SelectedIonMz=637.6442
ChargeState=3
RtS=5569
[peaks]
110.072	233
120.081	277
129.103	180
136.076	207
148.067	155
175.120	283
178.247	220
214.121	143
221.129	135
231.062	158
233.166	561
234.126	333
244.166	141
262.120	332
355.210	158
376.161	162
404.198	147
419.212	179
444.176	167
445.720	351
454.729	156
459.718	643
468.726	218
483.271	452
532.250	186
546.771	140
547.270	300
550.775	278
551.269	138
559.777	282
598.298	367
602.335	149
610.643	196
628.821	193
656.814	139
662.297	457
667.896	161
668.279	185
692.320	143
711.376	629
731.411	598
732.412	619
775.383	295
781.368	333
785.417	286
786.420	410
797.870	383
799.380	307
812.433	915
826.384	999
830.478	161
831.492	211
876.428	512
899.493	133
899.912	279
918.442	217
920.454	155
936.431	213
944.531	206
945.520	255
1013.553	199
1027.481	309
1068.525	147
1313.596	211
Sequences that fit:
* ETGNHFIHVTLDGAPM(ox)R [99%]
PTMs: oxidation on M16 | Calculated monoisotopic mass: 1909.9105 Da | Precursor error: +0.2 ppm | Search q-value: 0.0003 | Protein: Calponin-homology (CH) domain-containing protein (fln-1, U4PBJ9) | Taxon: Caenorhabditis elegans | Order not shown by the fragments: E1-I7, G13-A14, P15-M16
Identified fragments:
* 812.433 = y8-CH4SO
* 459.718 = b8-H2O(2+)
* 876.428 = y8
* 662.297 = y6
* 483.271 = y5-CH4SO
* 598.298 = y6-CH4SO
* 781.368 = b7-H2O
* 799.380 = b7
* 547.270 = y5
* 775.383 = y7
* 175.120 = y1
* 559.777 = b10-H2O(2+)
* 120.081 = immonium F
* 110.072 = immonium H
* 468.726 = b8(2+)
* 918.442 = b8-H2O
* 936.431 = b8
* 668.279 = b6-H2O
* 419.212 = y3
* 355.210 = y3-CH4SO

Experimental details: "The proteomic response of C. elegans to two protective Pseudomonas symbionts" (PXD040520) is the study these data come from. The sample was prepared from Caenorhabditis elegans. About 1,500 worms per replicate were lysed with SDS/guanidinium buffer, sonicated with glass beads, reduced, alkylated and digested by SP3. Label-free DDA HCD nanoLC-MS/MS used a 2 h gradient on a 50 cm C18 column with an Orbitrap Fusion Lumos. Enzymatic digestion was performed using trypsin. Precursors were fragmented using HCD; instrument: Orbitrap Fusion Lumos.